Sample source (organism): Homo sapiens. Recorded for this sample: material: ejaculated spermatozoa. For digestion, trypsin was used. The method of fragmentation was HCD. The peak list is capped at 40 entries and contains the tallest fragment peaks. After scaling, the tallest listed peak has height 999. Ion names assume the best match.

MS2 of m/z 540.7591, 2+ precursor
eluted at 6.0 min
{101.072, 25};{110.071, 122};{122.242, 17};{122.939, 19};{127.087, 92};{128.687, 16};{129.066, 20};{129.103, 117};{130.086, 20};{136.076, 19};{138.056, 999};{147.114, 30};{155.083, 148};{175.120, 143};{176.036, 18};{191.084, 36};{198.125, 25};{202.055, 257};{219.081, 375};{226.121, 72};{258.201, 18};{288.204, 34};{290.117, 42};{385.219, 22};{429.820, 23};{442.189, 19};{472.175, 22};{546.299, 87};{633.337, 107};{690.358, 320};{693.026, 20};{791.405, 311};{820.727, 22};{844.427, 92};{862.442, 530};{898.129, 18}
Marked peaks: 175.12 is y(1) +R; 288.20 is y(2) +L; 546.30 is y(5) +GSN; 633.34 is y(6) +S; 690.36 is y(7) +G; 791.41 is y(8) +T; 862.44 is y(9) +A; 219.08 is b(2) +AM(+15.99); 290.12 is b(3) +A; 385.22 is y(3)-NH3; 844.43 is y(9)-H2O; 155.08 is b(2)-CH4SO; 226.12 is b(3)-CH4SO; 191.08 is a(2)
Ranked matches: {"AM(+15.99)ATGSGSNLR": "99%"}
Mods: oxidation on M2
Error: +0.6 ppm
Intensity explained: 54%
Cleavages seen: 7 of 10
Measured neutral mass: 1079.504 Da
Order taken from the database: A1-M2, G7-N9